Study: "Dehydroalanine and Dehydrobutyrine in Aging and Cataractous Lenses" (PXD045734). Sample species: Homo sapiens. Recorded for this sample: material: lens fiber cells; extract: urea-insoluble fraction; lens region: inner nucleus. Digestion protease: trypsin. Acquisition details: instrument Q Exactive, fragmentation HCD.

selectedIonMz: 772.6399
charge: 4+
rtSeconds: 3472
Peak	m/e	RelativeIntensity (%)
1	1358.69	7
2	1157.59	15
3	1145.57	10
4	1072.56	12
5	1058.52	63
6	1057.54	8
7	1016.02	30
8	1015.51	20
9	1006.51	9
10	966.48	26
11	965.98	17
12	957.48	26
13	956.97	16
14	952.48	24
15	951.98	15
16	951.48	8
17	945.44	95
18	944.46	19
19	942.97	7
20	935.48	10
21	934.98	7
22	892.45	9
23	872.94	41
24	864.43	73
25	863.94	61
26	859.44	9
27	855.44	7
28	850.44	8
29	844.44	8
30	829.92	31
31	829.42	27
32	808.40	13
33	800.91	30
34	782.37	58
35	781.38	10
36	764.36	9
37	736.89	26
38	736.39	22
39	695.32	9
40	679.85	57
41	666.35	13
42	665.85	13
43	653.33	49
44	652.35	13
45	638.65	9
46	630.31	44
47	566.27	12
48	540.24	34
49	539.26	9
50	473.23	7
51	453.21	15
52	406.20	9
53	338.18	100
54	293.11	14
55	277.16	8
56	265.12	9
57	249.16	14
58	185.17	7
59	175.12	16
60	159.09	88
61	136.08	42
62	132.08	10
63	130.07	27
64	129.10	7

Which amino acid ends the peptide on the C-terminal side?
Arginine [R].

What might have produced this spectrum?
- FRFN[+0.9840]EIHSLNVLEGSWVLYELSN[+0.9840]YR, probability 95%

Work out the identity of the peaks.
mz,ion
136.08,immonium Y
159.09,immonium W
175.12,y1
249.16,internal LY-CO
265.12,internal YE-CO
277.16,internal LY
293.11,internal YE
338.18,y2
406.20,internal LYE
453.21,y3
473.23,b7^2
540.24,y4
566.27,b4
630.31,b10^2
653.33,y5
679.85,b11^2
695.32,b5
736.39,b12^2
736.89,b12^2 iso1
764.36,y6-H2O
782.37,y6
800.91,b13^2
808.40,b6
829.42,b14^2
829.92,b14^2 iso1
863.94,b15-H2O^2
864.43,b15-NH3^2
872.94,b15^2
956.97,b16-H2O^2
957.48,b16-H2O^2 iso1
965.98,b16^2
966.48,b16^2 iso1
1006.51,b17-H2O^2
1015.51,b17^2
1016.02,b17^2 iso1
1058.52,y8
1145.57,b9
1157.59,y9
1358.69,b11

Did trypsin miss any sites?
1; cleavage was missed after R2.

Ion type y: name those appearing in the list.
y1, y2, y3, y4, y5, y6, y8 and y9.